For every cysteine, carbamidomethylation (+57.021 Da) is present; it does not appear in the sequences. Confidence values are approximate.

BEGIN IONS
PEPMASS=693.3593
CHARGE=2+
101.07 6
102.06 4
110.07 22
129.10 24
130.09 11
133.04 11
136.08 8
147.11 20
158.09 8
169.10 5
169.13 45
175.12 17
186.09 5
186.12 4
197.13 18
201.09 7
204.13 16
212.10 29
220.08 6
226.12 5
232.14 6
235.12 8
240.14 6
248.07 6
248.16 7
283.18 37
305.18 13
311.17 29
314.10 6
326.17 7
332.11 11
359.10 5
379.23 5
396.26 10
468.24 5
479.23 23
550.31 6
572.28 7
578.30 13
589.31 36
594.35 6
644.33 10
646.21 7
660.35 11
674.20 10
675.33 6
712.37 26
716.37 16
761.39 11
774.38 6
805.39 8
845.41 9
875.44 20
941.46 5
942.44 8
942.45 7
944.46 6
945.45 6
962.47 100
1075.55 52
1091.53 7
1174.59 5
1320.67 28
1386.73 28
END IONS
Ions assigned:
175.12: y(1)
589.31: y(5)
660.35: y(6)
761.39: y(7)
875.44: y(8)
962.47: y(9)
1075.55: y(10)
212.10: b(3)
311.17: b(4)
158.09: y(1)-17
572.28: y(5)-17
944.46: y(9)-18
945.45: y(9)-17
283.18: a(4)
226.12: int. APG
136.08: immonium Y
Peptide call: GGPVISNTAPGPYR
Estimated probability: 99%
Formula: C61H96N18O19; Calculated mass: 1384.7099 Da; Intensity explained: 42%; Organism: Streptomyces rimosus; Residues the ladder does not order: G1-P3, P10-Y13

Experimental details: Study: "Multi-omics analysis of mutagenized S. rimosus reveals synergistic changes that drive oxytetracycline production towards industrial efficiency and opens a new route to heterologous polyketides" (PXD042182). Material from Streptomyces rimosus subsp. rimosus was analysed. Multi-omics comparison of wild-type Streptomyces rimosus with a classical-mutagenesis oxytetracycline hyperproducer, and a derivative in which the oxytetracycline cluster was deleted, grown in mannitol minimal medium. Label-free proteomes were taken during the oxytetracycline production phase (24 h) in biological triplicates. The runs here are MaxQuant peak-list partitions that each contain spectra from all samples. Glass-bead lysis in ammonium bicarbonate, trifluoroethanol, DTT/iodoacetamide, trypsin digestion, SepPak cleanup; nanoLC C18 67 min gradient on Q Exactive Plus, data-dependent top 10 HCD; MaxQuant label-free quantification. Sample conditions: material: cells. Digest: trypsin. Multiply charged fragments may be listed at their singly charged m/z, since the data were charge-deconvoluted.